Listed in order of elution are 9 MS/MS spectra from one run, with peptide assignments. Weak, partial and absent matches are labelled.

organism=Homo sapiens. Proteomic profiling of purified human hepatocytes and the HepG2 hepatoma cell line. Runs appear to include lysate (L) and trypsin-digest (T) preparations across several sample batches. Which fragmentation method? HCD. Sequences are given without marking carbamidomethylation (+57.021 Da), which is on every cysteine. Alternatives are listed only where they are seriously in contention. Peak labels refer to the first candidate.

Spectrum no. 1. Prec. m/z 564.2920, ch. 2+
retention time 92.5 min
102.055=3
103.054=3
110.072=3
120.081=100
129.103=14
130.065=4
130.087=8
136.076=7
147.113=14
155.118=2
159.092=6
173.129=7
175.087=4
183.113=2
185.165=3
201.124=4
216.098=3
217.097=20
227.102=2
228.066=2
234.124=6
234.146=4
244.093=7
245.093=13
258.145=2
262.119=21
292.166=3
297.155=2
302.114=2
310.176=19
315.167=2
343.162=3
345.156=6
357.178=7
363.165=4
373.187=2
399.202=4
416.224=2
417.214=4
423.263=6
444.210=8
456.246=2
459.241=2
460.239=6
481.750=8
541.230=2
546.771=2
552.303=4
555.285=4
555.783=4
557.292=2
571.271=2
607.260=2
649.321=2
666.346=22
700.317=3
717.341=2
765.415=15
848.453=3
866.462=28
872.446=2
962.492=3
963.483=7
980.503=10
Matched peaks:
- immonium F, 120.08
- y7, 866.46
- y5, 666.35
- b2, 262.12
- y2, 310.18
- y6, 765.42
- y1, 147.11
- y1-H2O, 129.10
- b2-NH3, 245.09
- y8, 980.50
- y8-H2O++, 481.75
- y1-NH3, 130.09
- int. TVNE, 444.21
- immonium Y, 136.08
- int. NE, 244.09
- int. NEI, 357.18
- int. TV-CO, 173.13
- y8-NH3, 963.48
- y3, 423.26
- a2, 234.12
- b3-H2O, 345.16
- y4, 552.30
- b3, 363.17
- precursor-NH3++, 555.78
- precursor-H2O++, 555.29
- int. TV, 201.12
- int. VNE, 343.16
- y8-H2O, 962.49
- int. NT, 216.10
- y2-H2O, 292.17
- immonium E, 102.06
- y7-H2O, 848.45
- int. NTV-H2O, 297.16
- int. TV-H2O, 183.11
- y5-NH3, 649.32
- int. NTV, 315.17
- int. VNEI, 456.25
ID: FNTVNEIYK
Est. probability: 99%
Competing matches: none
Formula: C52H78N12O16
Error: +3.2 ppm
Share of listed intensity explained: 80%

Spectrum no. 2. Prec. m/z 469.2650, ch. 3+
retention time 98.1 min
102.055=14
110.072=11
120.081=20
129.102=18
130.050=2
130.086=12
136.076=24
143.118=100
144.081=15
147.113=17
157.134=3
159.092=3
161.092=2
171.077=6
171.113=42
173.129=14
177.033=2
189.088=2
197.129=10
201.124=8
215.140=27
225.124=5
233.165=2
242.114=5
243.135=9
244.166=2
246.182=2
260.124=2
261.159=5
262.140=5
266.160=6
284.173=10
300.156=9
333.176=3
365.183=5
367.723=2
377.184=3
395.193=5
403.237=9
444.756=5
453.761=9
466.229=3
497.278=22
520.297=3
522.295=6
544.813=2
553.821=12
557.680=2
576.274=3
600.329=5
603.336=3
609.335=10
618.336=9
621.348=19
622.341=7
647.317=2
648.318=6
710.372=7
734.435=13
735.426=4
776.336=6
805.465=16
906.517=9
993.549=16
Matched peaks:
- a2, 143.12
- b2, 171.11
- int. IT, 215.14
- y9++, 497.28
- y5, 621.35
- y1-H2O, 129.10
- y1, 147.11
- y9, 993.55
- y7, 805.47
- immonium E, 102.06
- int. LS-CO, 173.13
- y6, 734.44
- y1-NH3, 130.09
- y10++, 553.82
- immonium H, 110.07
- y11-H2O++, 609.34
- y2, 284.17
- int. IT-H2O, 197.13
- y8, 906.52
- int. LE, 243.14
- b3, 300.16
- y8++, 453.76
- y11++, 618.34
- y7++, 403.24
- int. LS, 201.12
- y2-H2O, 266.16
- int. ST-H2O, 171.08
- y8-H2O++, 444.76
- int. LE-H2O, 225.12
- int. STA-H2O, 242.11
- y4, 520.30
- y5-H2O, 603.34
- int. ST-CO, 161.09
- int. STA, 260.12
- y10-H2O++, 544.81
- int. ST, 189.09
- y6++, 367.72
ID: GLELSTAITHVHK
Est. probability: 99%
Competing matches: none
Formula: C62H104N18O19
Error: +0.5 ppm
Share of listed intensity explained: 76%

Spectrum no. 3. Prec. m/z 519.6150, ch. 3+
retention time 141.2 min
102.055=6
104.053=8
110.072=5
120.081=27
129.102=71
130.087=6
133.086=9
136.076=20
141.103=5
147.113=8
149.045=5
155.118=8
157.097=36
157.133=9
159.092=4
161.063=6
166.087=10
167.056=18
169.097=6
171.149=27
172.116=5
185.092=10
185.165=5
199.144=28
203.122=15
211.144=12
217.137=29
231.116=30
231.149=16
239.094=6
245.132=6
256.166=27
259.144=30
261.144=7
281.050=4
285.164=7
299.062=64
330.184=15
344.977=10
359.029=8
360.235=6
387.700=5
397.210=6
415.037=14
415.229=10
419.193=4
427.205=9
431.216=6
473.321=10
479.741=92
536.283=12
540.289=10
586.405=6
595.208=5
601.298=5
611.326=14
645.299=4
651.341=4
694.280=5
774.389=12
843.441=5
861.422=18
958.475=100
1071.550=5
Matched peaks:
- y8, 958.48
- y8++, 479.74
- a2, 129.10
- b2, 157.10
- int. VM, 231.12
- int. MI-CO, 217.14
- int. VV, 199.14
- int. VV-CO, 171.15
- b3, 256.17
- immonium Y, 136.08
- y7, 861.42
- int. VM-CO, 203.12
- int. VVM, 330.18
- y5, 611.33
- y6, 774.39
- int. IP, 211.14
- y9++, 536.28
- int. PS, 185.09
- y4, 540.29
- y3, 427.21
- immonium M, 104.05
- int. MI, 245.13
- y7++, 431.22
- immonium H, 110.07
- y6++, 387.70
- y9, 1071.55
- int. PSYA, 419.19
- y11++, 651.34
ID: GVVVMIPSYALHRD
Est. probability: 99%
Competing matches: none
Formula: C70H113N19O19S
Error: +3.3 ppm
Share of listed intensity explained: 63%

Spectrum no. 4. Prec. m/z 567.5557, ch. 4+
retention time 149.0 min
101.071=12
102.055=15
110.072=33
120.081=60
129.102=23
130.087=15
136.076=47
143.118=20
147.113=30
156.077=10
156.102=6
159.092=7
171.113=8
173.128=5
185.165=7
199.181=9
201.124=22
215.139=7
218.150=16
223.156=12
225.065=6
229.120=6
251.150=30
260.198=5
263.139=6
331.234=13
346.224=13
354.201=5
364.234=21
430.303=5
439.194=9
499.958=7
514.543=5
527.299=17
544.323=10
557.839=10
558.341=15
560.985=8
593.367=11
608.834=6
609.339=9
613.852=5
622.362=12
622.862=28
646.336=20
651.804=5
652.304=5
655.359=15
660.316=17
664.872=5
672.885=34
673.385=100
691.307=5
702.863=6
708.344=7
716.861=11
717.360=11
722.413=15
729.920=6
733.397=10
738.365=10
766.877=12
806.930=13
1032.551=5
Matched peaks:
- immonium F, 120.08
- immonium Y, 136.08
- immonium H, 110.07
- y1, 147.11
- b2, 251.15
- y1-H2O, 129.10
- y2-NH3, 201.12
- b3, 364.23
- b16+++, 646.34
- b4, 527.30
- b11++, 660.32
- y2, 218.15
- immonium E, 102.06
- y1-NH3, 130.09
- y6, 722.41
- b5, 655.36
- y3, 331.23
- y14++, 806.93
- b3-H2O, 346.22
- immonium Q, 101.07
- a2, 223.16
- y5, 593.37
- b12++ isotope, 717.36
- b12++, 716.86
- y13++, 733.40
- b12-NH3++, 708.34
- int. YV, 263.14
- y4, 430.30
- b11-NH3++ isotope, 652.30
- b11-NH3++, 651.80
ID: HLIYQFGGHHELIEYVIAK
Est. probability: 99%
Competing matches: none
Formula: C108H159N27O27
Error: +1.7 ppm
Share of listed intensity explained: 57%

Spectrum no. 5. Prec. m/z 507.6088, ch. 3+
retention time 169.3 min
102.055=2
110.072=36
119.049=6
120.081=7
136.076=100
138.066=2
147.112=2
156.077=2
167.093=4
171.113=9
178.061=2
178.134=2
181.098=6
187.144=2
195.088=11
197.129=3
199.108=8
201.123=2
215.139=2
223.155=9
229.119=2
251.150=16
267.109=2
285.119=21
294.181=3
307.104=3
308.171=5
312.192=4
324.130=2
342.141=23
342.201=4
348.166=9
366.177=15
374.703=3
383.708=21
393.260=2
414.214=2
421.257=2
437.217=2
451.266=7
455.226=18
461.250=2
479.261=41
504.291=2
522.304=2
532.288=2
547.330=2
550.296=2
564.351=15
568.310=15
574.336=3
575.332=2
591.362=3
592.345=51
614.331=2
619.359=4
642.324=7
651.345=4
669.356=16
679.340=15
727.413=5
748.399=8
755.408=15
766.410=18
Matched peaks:
- immonium Y, 136.08
- b5, 592.35
- b4, 479.26
- immonium H, 110.07
- y3, 342.14
- y2, 285.12
- y7++, 383.71
- y4, 455.23
- y7, 766.41
- y6, 669.36
- b2, 251.15
- b3, 366.18
- b6, 755.41
- a5, 564.35
- y5, 568.31
- int. GH, 195.09
- int. LG, 171.11
- b3-H2O, 348.17
- a2, 223.16
- int. PT, 199.11
- y7-H2O, 748.40
- a4, 451.27
- int. PT-H2O, 181.10
- a6, 727.41
- int. LGH, 308.17
- int. LDL, 342.20
- int. PTILGH, 619.36
- int. PTI, 312.19
- y6-H2O, 651.35
- int. GH-CO, 167.09
- int. PTI-H2O, 294.18
- y7-H2O++, 374.70
- int. TI-H2O, 197.13
- b5-H2O, 574.34
- int. LD, 229.12
- int. TI-CO, 187.14
- y4-H2O, 437.22
- y3-H2O, 324.13
- y2-H2O, 267.11
- b4-H2O, 461.25
- y5-H2O, 550.30
- immonium E, 102.06
- int. ILGH, 421.26
- int. LD-CO, 201.12
- int. TI, 215.14
ID: HLDLLYPTILGHE
Est. probability: 99%
Competing matches: none
Formula: C71H109N17O20
Error: +0.7 ppm
Share of listed intensity explained: 89%

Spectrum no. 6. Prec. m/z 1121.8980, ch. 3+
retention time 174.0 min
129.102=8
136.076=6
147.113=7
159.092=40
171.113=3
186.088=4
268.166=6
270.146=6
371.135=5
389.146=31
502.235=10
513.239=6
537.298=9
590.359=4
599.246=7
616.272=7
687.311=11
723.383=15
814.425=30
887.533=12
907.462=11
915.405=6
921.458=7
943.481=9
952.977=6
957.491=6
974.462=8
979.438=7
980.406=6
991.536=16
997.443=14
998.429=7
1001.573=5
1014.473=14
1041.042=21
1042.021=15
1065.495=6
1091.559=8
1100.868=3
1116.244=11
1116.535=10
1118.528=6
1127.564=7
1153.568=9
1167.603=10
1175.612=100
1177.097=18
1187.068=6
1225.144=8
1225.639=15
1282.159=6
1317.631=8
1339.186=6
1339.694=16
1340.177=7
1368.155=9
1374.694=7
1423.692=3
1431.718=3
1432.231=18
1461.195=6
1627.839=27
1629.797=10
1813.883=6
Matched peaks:
- y22++, 1175.61
- immonium W, 159.09
- b3, 389.15
- y15++, 814.43
- y15, 1627.84
- y19++, 1041.04
- y25++ isotope, 1339.69
- y23++ isotope, 1225.64
- b9-NH3, 997.44
- b9, 1014.47
- y8, 887.53
- b6, 687.31
- y16++, 907.46
- b4, 502.24
- y30-H2O++, 1629.80
- y23++, 1225.14
- y1-H2O, 129.10
- y20++, 1091.56
- y26++, 1374.69
- y1, 147.11
- b5, 616.27
- b5-NH3, 599.25
- y25++, 1339.19
- int. VPA, 268.17
- int. PAT, 270.15
- b8, 915.41
- y24++, 1282.16
- y9, 1001.57
- b3-H2O, 371.14
- int. NA, 186.09
- y5, 590.36
- int. VA, 171.11
- y27++, 1431.72
ID: SDWLNANNVPATPVAWPSQEGQNPSLSSIRK
Est. probability: 99%
Competing matches: none
Formula: C147H227N43O48
Error: +2.3 ppm
Share of listed intensity explained: 64%

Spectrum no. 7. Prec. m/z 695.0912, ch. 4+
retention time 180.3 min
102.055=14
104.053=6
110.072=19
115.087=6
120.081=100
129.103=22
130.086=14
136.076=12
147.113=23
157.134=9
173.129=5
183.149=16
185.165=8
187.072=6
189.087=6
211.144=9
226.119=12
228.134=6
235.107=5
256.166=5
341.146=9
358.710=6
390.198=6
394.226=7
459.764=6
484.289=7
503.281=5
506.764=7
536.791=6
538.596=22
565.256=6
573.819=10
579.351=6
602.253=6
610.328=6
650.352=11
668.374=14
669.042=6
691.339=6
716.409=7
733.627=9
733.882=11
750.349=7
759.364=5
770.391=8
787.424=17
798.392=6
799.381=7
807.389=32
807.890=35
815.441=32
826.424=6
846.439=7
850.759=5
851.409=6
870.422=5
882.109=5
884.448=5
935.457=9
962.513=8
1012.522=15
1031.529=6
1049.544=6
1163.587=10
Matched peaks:
- immonium F, 120.08
- y13++ isotope, 807.89
- y13++, 807.39
- b7, 815.44
- y1, 147.11
- y1-H2O, 129.10
- y13+++, 538.60
- immonium H, 110.07
- y8, 1012.52
- y1-NH3, 130.09
- b6, 668.37
- immonium E, 102.06
- int. PQ, 226.12
- y5, 650.35
- b10, 1163.59
- int. PQD, 341.15
- a2, 185.17
- y6-NH3, 770.39
- b8, 962.51
- b4, 484.29
- y12-NH3++, 750.35
- y8++, 506.76
- y3, 390.20
- y13-H2O++, 798.39
- b9, 1049.54
- b9-H2O, 1031.53
- int. LN, 228.13
- y4, 503.28
- int. SF, 235.11
ID: VLRDPSFFSNPQDFNPQHFLNEK isolated at M+1
Est. probability: 40%
Competing matches: VLRDPSFFSNPQ[+0.9840]DFNPQHFLNEK, 20%; VLRDPSFFSNPQDFN[+0.9840]PQHFLNEK, 20%

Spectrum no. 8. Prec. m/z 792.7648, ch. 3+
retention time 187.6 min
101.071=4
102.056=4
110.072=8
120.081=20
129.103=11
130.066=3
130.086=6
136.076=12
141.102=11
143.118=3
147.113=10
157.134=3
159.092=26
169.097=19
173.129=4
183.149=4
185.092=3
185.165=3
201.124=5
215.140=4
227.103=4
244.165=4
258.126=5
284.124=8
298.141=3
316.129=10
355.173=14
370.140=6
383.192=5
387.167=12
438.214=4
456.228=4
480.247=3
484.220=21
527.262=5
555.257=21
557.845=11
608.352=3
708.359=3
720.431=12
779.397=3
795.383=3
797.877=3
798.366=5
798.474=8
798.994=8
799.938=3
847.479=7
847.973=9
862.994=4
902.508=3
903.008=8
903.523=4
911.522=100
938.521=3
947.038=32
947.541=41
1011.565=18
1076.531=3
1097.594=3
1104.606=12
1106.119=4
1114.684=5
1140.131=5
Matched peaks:
- y17++, 911.52
- y18++ isotope, 947.54
- y18++, 947.04
- immonium W, 159.09
- b4, 484.22
- b5, 555.26
- immonium F, 120.08
- b2, 169.10
- y19++, 1011.57
- b3, 355.17
- int. AWE, 387.17
- y20++, 1104.61
- y13++, 720.43
- a2, 141.10
- y10++, 557.85
- y1-H2O, 129.10
- y1, 147.11
- int. WE, 316.13
- int. PEG, 284.12
- y15++, 798.47
- y17-NH3++, 903.01
- y1-NH3, 130.09
- a5, 527.26
- int. AW, 258.13
- y10, 1114.68
- y21++, 1140.13
- int. PEGV, 383.19
- immonium E, 102.06
- a4, 456.23
- int. PE, 227.10
- y2, 244.17
- y16++, 862.99
- y18-NH3++, 938.52
- int. PEGVP, 480.25
- int. EAP, 298.14
- y17-H2O++, 902.51
ID: PAWEAPEGVPIDAIIFGGRRPK
Est. probability: 99%
Competing matches: none
Formula: C110H170N30O29
Error: -1.0 ppm
Share of listed intensity explained: 80%

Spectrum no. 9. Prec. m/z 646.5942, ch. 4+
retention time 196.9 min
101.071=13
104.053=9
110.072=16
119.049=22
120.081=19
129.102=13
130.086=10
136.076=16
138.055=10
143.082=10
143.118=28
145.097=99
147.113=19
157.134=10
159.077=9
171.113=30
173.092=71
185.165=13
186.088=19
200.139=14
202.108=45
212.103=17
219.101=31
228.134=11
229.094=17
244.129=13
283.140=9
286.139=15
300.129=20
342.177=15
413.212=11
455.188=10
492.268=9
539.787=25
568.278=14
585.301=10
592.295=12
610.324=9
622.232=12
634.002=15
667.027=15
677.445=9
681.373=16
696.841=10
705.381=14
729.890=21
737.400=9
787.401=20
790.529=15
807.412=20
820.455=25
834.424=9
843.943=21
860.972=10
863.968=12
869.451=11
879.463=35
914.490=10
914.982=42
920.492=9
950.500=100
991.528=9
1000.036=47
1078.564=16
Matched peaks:
- y17++, 950.50
- a2, 145.10
- b2, 173.09
- y18++, 1000.04
- y16++, 914.98
- y15++, 879.46
- int. VA, 171.11
- int. VA-CO, 143.12
- y12++, 729.89
- y14++, 843.94
- y13++, 787.40
- int. ANN, 300.13
- immonium F, 120.08
- y1, 147.11
- int. AN, 186.09
- int. NN, 229.09
- immonium H, 110.07
- y18+++, 667.03
- y17+++, 634.00
- int. NNL, 342.18
- int. NL-CO, 200.14
- b6-NH3, 568.28
- y6, 705.38
- immonium Q, 101.07
- b3, 244.13
- y1-H2O, 129.10
- y5, 592.30
- int. ANNL, 413.21
- int. NL, 228.13
- b6, 585.30
- y1-NH3, 130.09
- b5-NH3, 455.19
- int. AA, 143.08
- y16+++, 610.32
- y7, 834.42
- b8-H2O, 737.40
- y18-NH3++, 991.53
ID: TAANNLVAAAIDARIFHELTQTDK
Est. probability: 99%
Competing matches: none
Formula: C112H183N33O37
Error: +0.9 ppm
Share of listed intensity explained: 67%